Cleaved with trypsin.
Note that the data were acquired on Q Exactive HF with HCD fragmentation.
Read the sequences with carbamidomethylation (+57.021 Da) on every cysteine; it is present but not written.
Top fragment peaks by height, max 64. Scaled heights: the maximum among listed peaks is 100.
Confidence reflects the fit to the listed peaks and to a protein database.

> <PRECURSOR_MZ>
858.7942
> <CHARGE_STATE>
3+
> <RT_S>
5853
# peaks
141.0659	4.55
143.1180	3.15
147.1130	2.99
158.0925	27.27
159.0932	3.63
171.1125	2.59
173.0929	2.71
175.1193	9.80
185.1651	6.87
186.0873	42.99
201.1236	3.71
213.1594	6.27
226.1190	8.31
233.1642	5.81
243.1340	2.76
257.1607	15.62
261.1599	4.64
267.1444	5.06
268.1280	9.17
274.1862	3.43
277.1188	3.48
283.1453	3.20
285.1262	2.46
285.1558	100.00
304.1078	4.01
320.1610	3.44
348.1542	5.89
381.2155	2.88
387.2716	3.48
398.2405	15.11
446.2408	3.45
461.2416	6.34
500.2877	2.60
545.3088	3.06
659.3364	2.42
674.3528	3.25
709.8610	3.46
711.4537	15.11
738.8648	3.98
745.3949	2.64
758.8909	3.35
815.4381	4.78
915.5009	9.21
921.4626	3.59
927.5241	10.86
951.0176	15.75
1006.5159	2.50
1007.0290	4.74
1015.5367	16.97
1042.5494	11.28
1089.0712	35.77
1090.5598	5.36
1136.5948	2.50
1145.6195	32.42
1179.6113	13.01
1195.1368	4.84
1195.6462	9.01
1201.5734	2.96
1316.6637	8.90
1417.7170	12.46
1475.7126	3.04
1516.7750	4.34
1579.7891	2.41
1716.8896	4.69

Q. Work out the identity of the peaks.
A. 143.1180 is int(AV-CO) | 158.0925 is a2 | 171.1125 is int(AV) | 175.1193 is y1 | 185.1651 is int(VL-CO) | 186.0873 is b2 | 201.1236 is int(IS) | 213.1594 is int(VL) | 233.1642 is int(LF-CO) | 257.1607 is a3 | 261.1599 is int(LF) | 267.1444 is b3-H2O | 268.1280 is b3-NH3 | 274.1862 is y2 | 277.1188 is int(FE) | 285.1558 is b3 | 348.1542 is int(FEA) | 381.2155 is b4-NH3 | 387.2716 is y3 | 398.2405 is b4 | 461.2416 is int(LFEA) | 545.3088 is b5 | 674.3528 is b6 | 711.4537 is y6 | 745.3949 is b7 | 758.8909 is y13^2 | 815.4381 is y14^2 | 915.5009 is y16^2 | 927.5241 is y8 | 951.0176 is y17^2 | 1007.0290 is y18-NH3^2 | 1015.5367 is y18^2 | 1042.5494 is y9 | 1089.0712 is y19^2 | 1136.5948 is y20-H2O^2 | 1145.6195 is y20^2 | 1179.6113 is y10 | 1195.1368 is y21^2 | 1195.6462 is y21^2 iso1 | 1316.6637 is y11 | 1417.7170 is y12 | 1516.7750 is y13 | 1716.8896 is y15

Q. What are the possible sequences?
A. NAVLFEAISLVTHHDSEPNLLVR [confident]

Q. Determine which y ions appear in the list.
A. y1, y2, y3, y6, y8, y9, y10, y11, y12, y13, y14, y15, y16, y17, y18, y19, y20 and y21.